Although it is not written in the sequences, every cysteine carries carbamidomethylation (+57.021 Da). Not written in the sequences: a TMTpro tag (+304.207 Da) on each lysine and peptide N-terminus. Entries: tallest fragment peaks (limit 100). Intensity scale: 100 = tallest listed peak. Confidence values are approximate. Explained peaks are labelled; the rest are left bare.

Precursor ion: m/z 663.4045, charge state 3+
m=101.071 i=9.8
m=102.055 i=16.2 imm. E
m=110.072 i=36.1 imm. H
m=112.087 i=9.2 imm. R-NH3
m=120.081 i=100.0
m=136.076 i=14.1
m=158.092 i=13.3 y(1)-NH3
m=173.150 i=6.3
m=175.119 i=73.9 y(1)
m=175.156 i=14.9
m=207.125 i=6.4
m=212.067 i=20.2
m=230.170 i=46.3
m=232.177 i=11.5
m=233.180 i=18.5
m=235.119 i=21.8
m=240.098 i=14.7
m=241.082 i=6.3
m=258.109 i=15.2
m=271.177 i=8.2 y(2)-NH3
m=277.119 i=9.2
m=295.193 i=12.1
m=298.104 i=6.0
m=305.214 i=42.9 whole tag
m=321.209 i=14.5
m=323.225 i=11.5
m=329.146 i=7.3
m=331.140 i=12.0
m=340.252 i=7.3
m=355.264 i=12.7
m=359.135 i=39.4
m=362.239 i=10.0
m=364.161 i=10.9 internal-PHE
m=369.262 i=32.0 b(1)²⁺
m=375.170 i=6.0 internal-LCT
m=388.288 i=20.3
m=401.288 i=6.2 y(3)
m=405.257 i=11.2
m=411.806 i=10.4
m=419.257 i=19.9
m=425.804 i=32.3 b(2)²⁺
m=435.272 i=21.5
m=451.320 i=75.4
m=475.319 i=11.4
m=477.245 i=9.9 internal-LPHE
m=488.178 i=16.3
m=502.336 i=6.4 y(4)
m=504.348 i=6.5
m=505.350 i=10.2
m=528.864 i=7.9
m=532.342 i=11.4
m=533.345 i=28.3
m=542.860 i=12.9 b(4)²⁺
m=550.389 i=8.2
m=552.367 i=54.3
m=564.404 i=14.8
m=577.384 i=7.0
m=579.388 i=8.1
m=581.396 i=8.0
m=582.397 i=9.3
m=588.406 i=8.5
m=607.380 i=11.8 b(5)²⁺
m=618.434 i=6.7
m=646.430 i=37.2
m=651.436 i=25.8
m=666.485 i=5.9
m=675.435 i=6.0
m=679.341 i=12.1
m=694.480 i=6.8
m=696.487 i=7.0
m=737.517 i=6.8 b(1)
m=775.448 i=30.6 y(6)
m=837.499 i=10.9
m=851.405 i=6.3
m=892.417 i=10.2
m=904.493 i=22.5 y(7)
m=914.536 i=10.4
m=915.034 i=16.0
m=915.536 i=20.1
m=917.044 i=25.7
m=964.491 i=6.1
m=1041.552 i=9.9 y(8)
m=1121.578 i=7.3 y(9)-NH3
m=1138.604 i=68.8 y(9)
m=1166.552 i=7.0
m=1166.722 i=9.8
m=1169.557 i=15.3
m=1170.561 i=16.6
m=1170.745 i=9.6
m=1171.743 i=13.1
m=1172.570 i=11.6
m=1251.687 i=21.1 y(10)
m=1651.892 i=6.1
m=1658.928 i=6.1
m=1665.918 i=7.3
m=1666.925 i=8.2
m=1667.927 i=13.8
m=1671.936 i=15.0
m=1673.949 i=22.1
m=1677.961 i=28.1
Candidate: KLPHELCTLIR
Probability correct: 99%
Also possible: n/a
Modifications: only the fixed ones
Monoisotopic mass: 1987.1898 Da
Explained intensity: 29%
Precursor neutral mass: 1987.192 Da
Order not fixed by the main ion series: L6-C7

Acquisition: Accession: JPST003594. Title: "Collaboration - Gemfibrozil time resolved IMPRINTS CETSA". Sample origin: Homo sapiens. Conditions of this sample: strain: PC3; fraction: 18. Protease used: trypsin. The instrument was Q Exactive, and the fragmentation method was HCD.